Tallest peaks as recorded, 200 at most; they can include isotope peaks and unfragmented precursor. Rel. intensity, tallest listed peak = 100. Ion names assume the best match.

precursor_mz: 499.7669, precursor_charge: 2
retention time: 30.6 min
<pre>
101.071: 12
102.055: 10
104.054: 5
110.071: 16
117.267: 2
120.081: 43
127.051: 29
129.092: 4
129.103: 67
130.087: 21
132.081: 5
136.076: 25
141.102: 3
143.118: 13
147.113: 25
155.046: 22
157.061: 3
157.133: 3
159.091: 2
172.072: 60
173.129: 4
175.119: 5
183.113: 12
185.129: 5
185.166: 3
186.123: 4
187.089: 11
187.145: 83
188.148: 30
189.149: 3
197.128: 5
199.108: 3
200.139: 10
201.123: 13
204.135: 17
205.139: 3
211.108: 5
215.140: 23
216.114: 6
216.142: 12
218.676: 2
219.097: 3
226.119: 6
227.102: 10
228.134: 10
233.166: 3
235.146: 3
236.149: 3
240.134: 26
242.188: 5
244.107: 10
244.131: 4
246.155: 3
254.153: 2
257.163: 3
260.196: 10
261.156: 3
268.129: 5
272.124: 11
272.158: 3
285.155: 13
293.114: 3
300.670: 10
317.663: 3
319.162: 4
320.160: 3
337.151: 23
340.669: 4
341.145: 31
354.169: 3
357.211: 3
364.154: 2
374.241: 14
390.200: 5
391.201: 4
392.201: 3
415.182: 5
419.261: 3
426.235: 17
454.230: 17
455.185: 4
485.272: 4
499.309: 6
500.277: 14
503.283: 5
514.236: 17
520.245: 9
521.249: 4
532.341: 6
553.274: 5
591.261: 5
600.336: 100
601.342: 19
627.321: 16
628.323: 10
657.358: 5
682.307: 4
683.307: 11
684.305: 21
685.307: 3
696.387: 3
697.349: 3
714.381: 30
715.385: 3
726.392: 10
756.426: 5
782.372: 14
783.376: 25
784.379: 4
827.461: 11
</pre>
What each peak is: 102.055 = E immonium; 129.103 = y1-H2O; 130.087 = y1-NH3; 147.113 = y1; 155.046 = b2-NH3; 172.072 = b2; 242.188 = y2-H2O; 257.163 = a3; 260.196 = y2; 268.129 = b3-NH3; 285.155 = b3; 300.670 = y5 2+; 341.145 = int. NPE; 357.211 = y3-NH3; 374.241 = y3; 454.230 = int. LNPE; 485.272 = y4-H2O; 503.283 = y4; 600.336 = y5; 601.342 = y5 M+1; 697.349 = y6-NH3; 714.381 = y6; 715.385 = y6 M+1; 827.461 = y7
What it could be:
- GNLNPENIK, probability 0.99
PTMs: none
Formula: C42H71N13O15
Calculated mass: 997.5193 Da
Explained intensity: 38%
Bond coverage: 7 of 8
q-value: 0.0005
Source protein: Pantothenate synthetase (panC, Q18C33)
Location: 215-223
Order not fixed by the main ion series: G1-N2

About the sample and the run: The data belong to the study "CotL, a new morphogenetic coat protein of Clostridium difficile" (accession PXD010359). The biological source of the sample is Clostridioides difficile 630. Recorded for this sample: strain: 630; material: spores; extract: total spore proteins, urea 8 M. Protease used: trypsin. Instrument: Q Exactive HF; fragmentation: HCD.